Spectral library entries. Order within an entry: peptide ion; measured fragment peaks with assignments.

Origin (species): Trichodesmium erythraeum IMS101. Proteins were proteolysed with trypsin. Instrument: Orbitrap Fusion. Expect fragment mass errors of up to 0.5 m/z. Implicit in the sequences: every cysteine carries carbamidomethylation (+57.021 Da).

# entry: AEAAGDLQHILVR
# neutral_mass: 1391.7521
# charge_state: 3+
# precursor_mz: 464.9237
Peak m/z | Rel. Int. | assignment
--- | --- | ---
129.17 | 183 | 
138.12 | 145 | 
143.11 | 157 | 
155.04 | 335 | 
156.16 | 95 | 
157.15 | 331 | y1-H2O
158.06 | 108 | 
173.13 | 768 | a2
174.07 | 114 | 
175.11 | 387 | y1
185.11 | 288 | 
201.13 | 704 | b2
202.15 | 140 | 
244.10 | 188 | a3
272.13 | 139 | b3
274.20 | 137 | y2
315.05 | 108 | 
317.70 | 178 | 
319.13 | 147 | 
319.67 | 91 | 
343.01 | 128 | 
361.04 | 112 | 
362.14 | 95 | 
372.16 | 97 | a5
373.18 | 147 | 
374.23 | 114 | 
375.27 | 101 | 
387.27 | 354 | y3
388.20 | 111 | y3 isotope
390.22 | 94 | 
402.26 | 123 | 
439.78 | 136 | y7^2
446.23 | 90 | 
488.24 | 105 | 
500.42 | 399 | y4
501.33 | 210 | 
517.29 | 91 | 
525.78 | 227 | y9^2
526.32 | 160 | 
526.82 | 130 | 
537.27 | 168 | 
555.31 | 275 | 
561.29 | 235 | y10^2
561.82 | 139 | 
572.39 | 106 | 
597.28 | 121 | 
634.28 | 704 | 
637.42 | 1000 | y5
638.35 | 591 | 
639.41 | 102 | 
643.34 | 131 | 
671.34 | 105 | 
693.39 | 107 | 
712.35 | 133 | 
747.35 | 243 | 
748.42 | 183 | 
749.42 | 101 | 
765.45 | 548 | y6
766.42 | 331 | y6 isotope
767.42 | 102 | 
878.50 | 179 | y7
879.55 | 179 | 
1050.61 | 167 | y9
1051.53 | 186 | 
Est. probability: 99%

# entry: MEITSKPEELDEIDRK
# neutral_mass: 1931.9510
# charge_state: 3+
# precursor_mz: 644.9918
Peak m/z | Rel. Int. | assignment
--- | --- | ---
128.91 | 122 | 
129.23 | 301 | y1-H2O
130.17 | 213 | 
136.10 | 234 | 
147.08 | 153 | y1
157.09 | 131 | 
158.09 | 502 | 
175.11 | 184 | 
185.19 | 151 | 
188.08 | 235 | 
198.15 | 133 | 
199.12 | 122 | 
215.19 | 154 | 
216.14 | 227 | 
226.11 | 131 | 
233.11 | 541 | a2
244.19 | 144 | 
245.10 | 124 | 
261.08 | 625 | b2
284.14 | 122 | 
309.16 | 121 | 
327.16 | 358 | 
356.13 | 122 | b3-H2O
390.18 | 200 | 
396.22 | 154 | 
458.26 | 182 | 
516.26 | 283 | 
531.28 | 165 | y4
548.23 | 143 | 
556.28 | 194 | 
558.28 | 256 | 
579.76 | 158 | b10^2
622.28 | 332 | y10^2
622.80 | 165 | 
656.30 | 158 | 
660.35 | 236 | y5
672.34 | 148 | b6-H2O
686.32 | 256 | y11^2
733.28 | 208 | 
775.38 | 217 | y6
776.37 | 145 | 
780.33 | 234 | y13^2
780.94 | 137 | 
830.44 | 551 | 
831.41 | 444 | 
832.48 | 184 | 
836.93 | 126 | 
837.39 | 268 | y14^2
837.94 | 122 | 
879.35 | 342 | 
879.89 | 465 | 
888.36 | 152 | y7
901.44 | 165 | y15^2
943.45 | 189 | 
944.52 | 133 | 
1017.52 | 128 | y8
1115.47 | 282 | 
1116.52 | 132 | 
1226.59 | 141 | 
1243.59 | 1000 | y10
1244.58 | 636 | y10 isotope
1245.56 | 151 | 
1270.50 | 181 | 
1368.57 | 132 | 
Est. probability: 99%

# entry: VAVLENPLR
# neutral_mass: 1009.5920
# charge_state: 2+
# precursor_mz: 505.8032
Peak m/z | Rel. Int. | assignment
--- | --- | ---
136.09 | 31 | 
143.11 | 250 | a2
144.15 | 23 | 
147.07 | 20 | 
170.78 | 18 | 
171.14 | 386 | b2
172.16 | 38 | 
173.13 | 27 | 
175.15 | 98 | y1
185.18 | 121 | 
186.18 | 25 | 
187.16 | 17 | 
199.20 | 22 | 
201.10 | 27 | 
213.17 | 63 | 
215.10 | 46 | 
225.15 | 88 | 
226.13 | 29 | 
227.12 | 17 | 
233.22 | 17 | 
243.11 | 36 | 
269.84 | 19 | 
270.22 | 136 | b3
271.20 | 32 | 
272.07 | 17 | 
284.20 | 33 | 
325.18 | 32 | 
341.10 | 19 | 
342.22 | 19 | 
343.23 | 17 | 
350.18 | 17 | 
357.19 | 31 | 
368.30 | 141 | y3-NH3
369.24 | 28 | y3-NH3 isotope
385.23 | 145 | y3
385.64 | 18 | 
386.28 | 40 | 
426.16 | 17 | 
432.15 | 17 | 
481.18 | 19 | 
482.28 | 59 | y4-NH3
483.24 | 26 | y4-NH3 isotope
492.24 | 20 | 
499.29 | 368 | y4
500.26 | 120 | y4 isotope
501.31 | 17 | 
610.31 | 49 | y5-H2O
611.26 | 42 | 
628.33 | 683 | y5
628.87 | 28 | 
629.34 | 221 | 
630.31 | 37 | 
642.37 | 17 | 
696.35 | 22 | 
724.38 | 29 | y6-NH3
741.42 | 1000 | y6
742.47 | 378 | y6 isotope
743.45 | 33 | 
840.45 | 618 | y7
841.45 | 281 | y7 isotope
841.91 | 24 | 
842.50 | 34 | 
911.46 | 310 | y8
912.51 | 126 | y8 isotope
Est. probability: 99%